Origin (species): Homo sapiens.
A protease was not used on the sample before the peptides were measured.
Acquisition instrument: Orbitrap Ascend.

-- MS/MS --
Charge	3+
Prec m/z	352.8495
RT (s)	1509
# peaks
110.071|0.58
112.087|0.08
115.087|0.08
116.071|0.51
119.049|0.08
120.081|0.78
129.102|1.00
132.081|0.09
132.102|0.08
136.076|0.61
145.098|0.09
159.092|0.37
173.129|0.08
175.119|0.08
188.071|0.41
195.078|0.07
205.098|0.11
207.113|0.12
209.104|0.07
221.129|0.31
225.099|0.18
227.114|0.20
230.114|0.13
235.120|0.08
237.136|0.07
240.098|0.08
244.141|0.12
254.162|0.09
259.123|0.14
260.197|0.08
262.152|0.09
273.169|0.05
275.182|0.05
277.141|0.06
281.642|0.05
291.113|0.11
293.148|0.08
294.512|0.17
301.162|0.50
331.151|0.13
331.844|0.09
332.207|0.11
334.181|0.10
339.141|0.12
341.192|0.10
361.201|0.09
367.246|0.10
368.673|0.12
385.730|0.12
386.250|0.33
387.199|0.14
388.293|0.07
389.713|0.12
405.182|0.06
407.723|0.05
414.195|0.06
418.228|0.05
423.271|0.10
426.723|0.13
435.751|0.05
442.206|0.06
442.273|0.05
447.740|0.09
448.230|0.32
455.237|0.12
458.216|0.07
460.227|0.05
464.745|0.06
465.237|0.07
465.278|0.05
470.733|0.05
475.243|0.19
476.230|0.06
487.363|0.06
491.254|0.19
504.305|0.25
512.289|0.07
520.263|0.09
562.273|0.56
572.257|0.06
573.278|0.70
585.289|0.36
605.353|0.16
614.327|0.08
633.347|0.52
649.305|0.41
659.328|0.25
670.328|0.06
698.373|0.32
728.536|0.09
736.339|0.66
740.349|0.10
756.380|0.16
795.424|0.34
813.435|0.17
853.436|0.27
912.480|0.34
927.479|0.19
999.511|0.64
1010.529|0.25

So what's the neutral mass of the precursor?
Subtract 1.00728 from the m/z and multiply the result by 3: 1055.527 Da.

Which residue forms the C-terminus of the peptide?
Tryptophan, symbol W.

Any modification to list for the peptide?
No, nothing to report.

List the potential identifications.
GSRPPSRNW
Est. probability: 99%

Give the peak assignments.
{"112.09": "imm(R-NH3)", "159.09": "imm(W)", "205.10": "y1", "273.17": "a3", "281.64": "y4^2", "301.16": "b3", "341.19": "internal SRP", "426.72": "b8^2", "447.74": "y7-H2O^2", "448.23": "y7-NH3^2", "455.24": "internal PSRN", "458.22": "y3-NH3", "475.24": "y3", "491.25": "y8-H2O^2", "562.27": "y4", "659.33": "y5", "756.38": "y6", "912.48": "y7", "999.51": "y8"}

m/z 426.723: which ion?
m/z 426.723: b8^2, the first 8 residues (GSRPPSRN), charge 2+.

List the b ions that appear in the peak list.
b3 and b8.

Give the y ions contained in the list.
y1, y3, y4, y5, y6, y7 and y8.

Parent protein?
Zinc finger SWIM domain-containing protein 8 (ZSWIM8, A7E2V4), residues 937 to 945.